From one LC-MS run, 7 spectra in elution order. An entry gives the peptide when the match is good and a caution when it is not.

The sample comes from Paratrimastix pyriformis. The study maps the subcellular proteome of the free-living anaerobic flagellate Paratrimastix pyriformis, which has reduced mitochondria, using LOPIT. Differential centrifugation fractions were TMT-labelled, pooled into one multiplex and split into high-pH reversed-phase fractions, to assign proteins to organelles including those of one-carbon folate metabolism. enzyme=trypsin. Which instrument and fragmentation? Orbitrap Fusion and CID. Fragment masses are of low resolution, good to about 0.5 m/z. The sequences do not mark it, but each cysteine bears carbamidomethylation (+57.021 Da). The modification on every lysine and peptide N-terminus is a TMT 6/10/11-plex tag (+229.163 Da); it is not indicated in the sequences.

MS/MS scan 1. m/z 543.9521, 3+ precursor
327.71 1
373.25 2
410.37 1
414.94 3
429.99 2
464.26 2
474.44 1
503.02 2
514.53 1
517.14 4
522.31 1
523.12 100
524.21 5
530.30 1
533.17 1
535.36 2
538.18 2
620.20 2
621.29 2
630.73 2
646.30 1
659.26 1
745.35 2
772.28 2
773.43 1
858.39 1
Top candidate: QQCVIIEAHM(ox)R
Confidence in the match: 90%
Ion assignments: {"659.26": "y5+", "772.28": "y6+", "773.43": "y6+ iso1"}

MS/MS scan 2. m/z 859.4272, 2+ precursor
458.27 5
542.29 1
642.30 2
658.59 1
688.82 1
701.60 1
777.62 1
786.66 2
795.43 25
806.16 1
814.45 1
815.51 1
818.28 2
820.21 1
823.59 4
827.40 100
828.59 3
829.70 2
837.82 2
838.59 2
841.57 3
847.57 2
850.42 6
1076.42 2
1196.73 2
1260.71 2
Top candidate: LDALSSM(ox)GGVM(ox)GYR
Confidence in the match: 60%
Ion assignments: {"458.27": "b2+", "542.29": "y4+", "850.42": "prec-H2O++", "1260.71": "y12+"}

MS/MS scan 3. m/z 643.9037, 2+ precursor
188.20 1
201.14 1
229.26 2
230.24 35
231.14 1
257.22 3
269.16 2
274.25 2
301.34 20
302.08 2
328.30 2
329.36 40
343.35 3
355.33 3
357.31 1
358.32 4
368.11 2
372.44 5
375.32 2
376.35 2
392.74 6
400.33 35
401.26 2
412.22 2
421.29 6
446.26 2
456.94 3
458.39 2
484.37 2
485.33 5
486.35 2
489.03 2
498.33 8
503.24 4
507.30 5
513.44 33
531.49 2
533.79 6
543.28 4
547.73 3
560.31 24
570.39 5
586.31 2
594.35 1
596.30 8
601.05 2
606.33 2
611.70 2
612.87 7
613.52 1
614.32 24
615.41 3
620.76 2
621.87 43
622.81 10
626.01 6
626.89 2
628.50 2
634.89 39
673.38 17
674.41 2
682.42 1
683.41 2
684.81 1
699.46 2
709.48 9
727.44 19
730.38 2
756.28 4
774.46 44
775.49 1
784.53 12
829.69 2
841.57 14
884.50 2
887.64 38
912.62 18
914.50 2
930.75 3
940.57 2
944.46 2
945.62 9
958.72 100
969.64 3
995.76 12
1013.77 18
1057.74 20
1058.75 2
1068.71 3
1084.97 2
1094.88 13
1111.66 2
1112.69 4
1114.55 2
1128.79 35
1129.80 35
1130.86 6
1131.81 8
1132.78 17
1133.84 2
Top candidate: VALTLGGATVR
Confidence in the match: 99%
Ion assignments: {"257.22": "y2-NH3+", "301.34": "a1+", "329.36": "b1+", "358.32": "y3-NH3+", "372.44": "a2+", "375.32": "y3+", "400.33": "b2+", "401.26": "b2+ iso1", "503.24": "y5+", "513.44": "b3+", "543.28": "y6-NH3+", "560.31": "y6+", "586.31": "a4+", "596.30": "b4-H2O+", "614.32": "b4+", "615.41": "b4+ iso1", "634.89": "prec-H2O++", "673.38": "y7+", "674.41": "y7+ iso1", "709.48": "b5-H2O+", "727.44": "b5+", "774.46": "y8+", "775.49": "y8+ iso1", "784.53": "b6+", "841.57": "b7+", "887.64": "y9+", "912.62": "b8+", "958.72": "y10+", "995.76": "b9-H2O+", "1013.77": "b9+", "1094.88": "b10-H2O+", "1112.69": "b10+"}

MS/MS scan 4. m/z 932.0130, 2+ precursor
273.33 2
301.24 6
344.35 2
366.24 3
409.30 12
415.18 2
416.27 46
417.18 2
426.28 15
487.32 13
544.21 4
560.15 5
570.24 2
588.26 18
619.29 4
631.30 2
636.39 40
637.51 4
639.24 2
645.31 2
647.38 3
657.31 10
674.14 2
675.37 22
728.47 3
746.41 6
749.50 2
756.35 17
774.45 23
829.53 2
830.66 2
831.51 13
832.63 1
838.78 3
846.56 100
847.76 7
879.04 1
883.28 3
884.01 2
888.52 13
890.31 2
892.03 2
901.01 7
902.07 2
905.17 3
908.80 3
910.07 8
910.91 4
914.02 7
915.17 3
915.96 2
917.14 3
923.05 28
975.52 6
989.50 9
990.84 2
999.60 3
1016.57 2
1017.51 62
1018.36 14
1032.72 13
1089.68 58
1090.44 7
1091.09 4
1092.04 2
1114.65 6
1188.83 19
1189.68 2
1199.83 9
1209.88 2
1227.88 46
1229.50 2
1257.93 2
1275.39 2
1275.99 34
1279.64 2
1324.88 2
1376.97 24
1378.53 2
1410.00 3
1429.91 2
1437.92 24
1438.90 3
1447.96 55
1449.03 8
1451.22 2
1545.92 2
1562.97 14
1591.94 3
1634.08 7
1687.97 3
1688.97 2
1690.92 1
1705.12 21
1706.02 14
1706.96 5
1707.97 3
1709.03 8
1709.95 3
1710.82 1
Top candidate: ADATSVGGEPIPLPGPR
Confidence in the match: 99%
Ion assignments: {"301.24": "b1+", "409.30": "y4-NH3+", "416.27": "b2+", "417.18": "b2+ iso1", "426.28": "y4+", "487.32": "b3+", "570.24": "b4-H2O+", "588.26": "b4+", "619.29": "y6-NH3+", "636.39": "y6+", "637.51": "y6+ iso1", "647.38": "a5+", "657.31": "b5-H2O+", "675.37": "b5+", "746.41": "a6+", "749.50": "y7+", "756.35": "b6-H2O+", "774.45": "b6+", "831.51": "b7+", "832.63": "b7+ iso1", "846.56": "y8+", "888.52": "b8+", "923.05": "prec-H2O++", "975.52": "y9+", "989.50": "a9+", "999.60": "b9-H2O+", "1017.51": "b9+", "1018.36": "b9+ iso1", "1032.72": "y10+", "1089.68": "y11+", "1114.65": "b10+", "1188.83": "y12+", "1189.68": "y12+ iso1", "1227.88": "b11+", "1275.99": "y13+", "1324.88": "b12+", "1376.97": "y14+", "1429.91": "y15-H2O+", "1437.92": "b13+", "1438.90": "b13+ iso1", "1447.96": "y15+", "1449.03": "y15+ iso1", "1545.92": "y16-NH3+", "1562.97": "y16+", "1591.94": "b15+"}

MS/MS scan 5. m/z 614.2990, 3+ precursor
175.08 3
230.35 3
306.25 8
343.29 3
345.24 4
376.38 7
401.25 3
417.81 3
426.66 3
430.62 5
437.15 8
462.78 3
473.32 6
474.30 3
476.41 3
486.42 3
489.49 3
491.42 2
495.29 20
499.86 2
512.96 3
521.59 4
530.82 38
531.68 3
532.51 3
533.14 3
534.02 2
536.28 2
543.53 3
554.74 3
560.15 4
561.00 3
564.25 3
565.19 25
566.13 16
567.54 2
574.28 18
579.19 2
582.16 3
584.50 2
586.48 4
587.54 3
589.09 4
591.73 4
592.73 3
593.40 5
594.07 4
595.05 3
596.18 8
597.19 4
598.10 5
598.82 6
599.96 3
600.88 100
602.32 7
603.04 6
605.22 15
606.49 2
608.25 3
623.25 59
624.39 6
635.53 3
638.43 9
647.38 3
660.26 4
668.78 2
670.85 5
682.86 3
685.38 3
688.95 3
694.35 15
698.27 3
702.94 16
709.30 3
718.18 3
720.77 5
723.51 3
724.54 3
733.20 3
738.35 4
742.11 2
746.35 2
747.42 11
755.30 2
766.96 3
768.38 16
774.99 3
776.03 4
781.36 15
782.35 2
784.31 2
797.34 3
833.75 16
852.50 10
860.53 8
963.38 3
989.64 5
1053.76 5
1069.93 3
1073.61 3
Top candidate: IMSGELEASAGEMMR
Confidence in the match: 99%
Ion assignments: {"175.08": "y1+", "306.25": "y2+", "343.29": "b1+", "437.15": "y3+", "495.29": "b7++", "530.82": "b8++", "574.28": "b9++", "600.88": "b10-H2O++", "605.22": "y5-H2O+", "623.25": "y5+", "624.39": "y5+ iso1", "638.43": "b11++", "694.35": "y6+", "702.94": "b12++", "747.42": "b5+", "768.38": "b13++", "781.36": "y7+", "782.35": "y7+ iso1", "833.75": "b14++", "852.50": "y8+", "860.53": "b6+", "989.64": "b7+"}

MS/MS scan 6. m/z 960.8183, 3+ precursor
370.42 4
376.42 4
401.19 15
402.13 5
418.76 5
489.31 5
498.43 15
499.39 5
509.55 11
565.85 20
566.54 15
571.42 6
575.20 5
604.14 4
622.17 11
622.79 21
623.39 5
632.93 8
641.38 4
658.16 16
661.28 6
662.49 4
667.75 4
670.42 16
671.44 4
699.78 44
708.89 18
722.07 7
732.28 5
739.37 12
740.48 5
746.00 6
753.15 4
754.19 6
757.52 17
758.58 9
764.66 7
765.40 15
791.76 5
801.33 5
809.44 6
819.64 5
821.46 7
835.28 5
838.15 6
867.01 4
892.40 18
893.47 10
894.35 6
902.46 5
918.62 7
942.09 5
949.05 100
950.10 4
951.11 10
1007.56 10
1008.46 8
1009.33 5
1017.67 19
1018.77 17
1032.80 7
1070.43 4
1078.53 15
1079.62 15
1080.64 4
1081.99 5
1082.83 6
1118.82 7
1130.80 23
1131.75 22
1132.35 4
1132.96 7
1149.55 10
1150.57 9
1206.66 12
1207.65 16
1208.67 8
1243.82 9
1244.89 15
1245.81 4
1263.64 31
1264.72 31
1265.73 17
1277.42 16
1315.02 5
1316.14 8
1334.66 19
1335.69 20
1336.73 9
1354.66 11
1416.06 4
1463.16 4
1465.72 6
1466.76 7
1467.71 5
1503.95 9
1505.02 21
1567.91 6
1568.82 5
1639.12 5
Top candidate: VLEVSPYIIATMAGGAADCAYWHR
Confidence in the match: 99%
Ion assignments: {"498.43": "y3+", "499.39": "y3+ iso1", "509.55": "b7++", "571.42": "b3+", "622.17": "y17+++", "658.16": "b10++", "670.42": "b4+", "671.44": "b4+ iso1", "757.52": "b5+", "758.58": "b5+ iso1", "819.64": "y15++", "838.15": "b14++", "892.40": "y6+", "893.47": "y6+ iso1", "1007.56": "y7+", "1017.67": "b7+", "1078.53": "y8+", "1130.80": "b8+", "1149.55": "y9+", "1206.66": "y10+", "1243.82": "b9+", "1263.64": "y11+", "1264.72": "y11+ iso1", "1334.66": "y12+", "1335.69": "y12+ iso1", "1416.06": "b11+", "1465.72": "y13+", "1466.76": "y13+ iso1"}

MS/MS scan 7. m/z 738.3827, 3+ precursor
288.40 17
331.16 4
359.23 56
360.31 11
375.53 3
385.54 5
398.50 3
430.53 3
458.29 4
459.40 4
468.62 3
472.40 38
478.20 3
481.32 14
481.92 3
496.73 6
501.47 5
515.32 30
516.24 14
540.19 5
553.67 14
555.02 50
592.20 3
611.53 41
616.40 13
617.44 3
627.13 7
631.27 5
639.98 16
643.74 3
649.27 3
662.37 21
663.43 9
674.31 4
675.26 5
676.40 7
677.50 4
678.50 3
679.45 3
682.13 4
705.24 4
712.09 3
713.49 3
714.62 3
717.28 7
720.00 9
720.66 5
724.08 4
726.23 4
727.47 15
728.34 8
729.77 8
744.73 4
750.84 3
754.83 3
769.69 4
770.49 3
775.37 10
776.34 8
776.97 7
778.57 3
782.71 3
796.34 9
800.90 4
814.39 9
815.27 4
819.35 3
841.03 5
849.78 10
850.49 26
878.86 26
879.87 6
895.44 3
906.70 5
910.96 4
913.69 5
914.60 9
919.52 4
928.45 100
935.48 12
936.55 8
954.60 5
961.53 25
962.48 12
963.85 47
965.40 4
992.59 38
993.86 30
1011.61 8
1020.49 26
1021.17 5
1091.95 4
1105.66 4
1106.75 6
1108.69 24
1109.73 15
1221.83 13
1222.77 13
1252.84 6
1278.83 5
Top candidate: AEADPTFFLGCLM(ox)GVALR
Confidence in the match: 99%
Ion assignments: {"288.40": "y2+", "359.23": "y3+", "360.31": "y3+ iso1", "458.29": "y4+", "501.47": "b3+", "515.32": "y5+", "553.67": "y10++", "555.02": "b8++", "611.53": "b9++", "616.40": "b4+", "617.44": "b4+ iso1", "627.13": "y11++", "639.98": "b10++", "662.37": "y6+", "663.43": "y6+ iso1", "713.49": "b5+", "720.00": "b11++", "775.37": "y7+", "796.34": "b6-H2O+", "814.39": "b6+", "815.27": "b6+ iso1", "878.86": "b14++", "928.45": "b15++", "935.48": "y8+", "936.55": "y8+ iso1", "961.53": "b7+", "962.48": "b7+ iso1", "963.85": "b16++", "992.59": "y9+", "1020.49": "b17++", "1105.66": "y10+", "1108.69": "b8+", "1109.73": "b8+ iso1", "1221.83": "b9+", "1252.84": "y11+", "1278.83": "b10+"}